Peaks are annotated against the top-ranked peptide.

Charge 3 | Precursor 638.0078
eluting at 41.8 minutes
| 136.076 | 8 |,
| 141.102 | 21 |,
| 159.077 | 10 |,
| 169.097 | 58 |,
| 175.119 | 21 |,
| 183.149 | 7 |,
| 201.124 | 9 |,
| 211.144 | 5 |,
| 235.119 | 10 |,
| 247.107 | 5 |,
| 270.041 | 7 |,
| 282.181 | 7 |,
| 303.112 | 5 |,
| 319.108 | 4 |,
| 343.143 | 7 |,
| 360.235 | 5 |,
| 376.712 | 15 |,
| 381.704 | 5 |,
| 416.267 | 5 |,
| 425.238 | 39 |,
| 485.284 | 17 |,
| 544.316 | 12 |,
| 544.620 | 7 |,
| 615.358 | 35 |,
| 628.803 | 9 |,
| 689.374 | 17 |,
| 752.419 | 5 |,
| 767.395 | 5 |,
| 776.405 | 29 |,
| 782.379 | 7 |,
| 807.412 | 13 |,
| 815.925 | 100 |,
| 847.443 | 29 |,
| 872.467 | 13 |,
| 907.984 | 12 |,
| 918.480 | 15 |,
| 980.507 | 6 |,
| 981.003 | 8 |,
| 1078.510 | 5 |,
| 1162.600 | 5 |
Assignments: y1 +R 175.119, y4 +QLQ 544.316, y5 +A 615.358, y6 +H 752.419, y6++ 376.712, y7++ +P 425.238, y10 +PSE 1162.600, y13++ +TNR 767.395, y14++ +P 815.925, y15++ +I 872.467, y16++ +A 907.984, b2 +PA 169.097, b3 +I 282.181, y14-NH3++ 807.412, a2 141.102, int(IP-CO) 183.149, int(IP) 211.144, int(PH) 235.119
Proposed peptide: PAIPTNRPSEPHAQLQR
Reliability: 0.99
Mods: none | Theoretical neutral mass: 1911.0075 Da | Precursor error: -3.1 ppm | Cleavages seen: 10 of 16 | Protein: Msx2-interacting protein (Spen, Q62504) | Precursor neutral mass: 1911.002 Da | Termini: one end was not made by the enzyme

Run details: Organism(s): Mus musculus. Sample details: material: nuclear extract; extract: GFP-trap immunoprecipitate. Proteins were subjected to digestion with trypsin. The peptide ions were fragmented by HCD; the mass spectrometer was Q Exactive HF-X.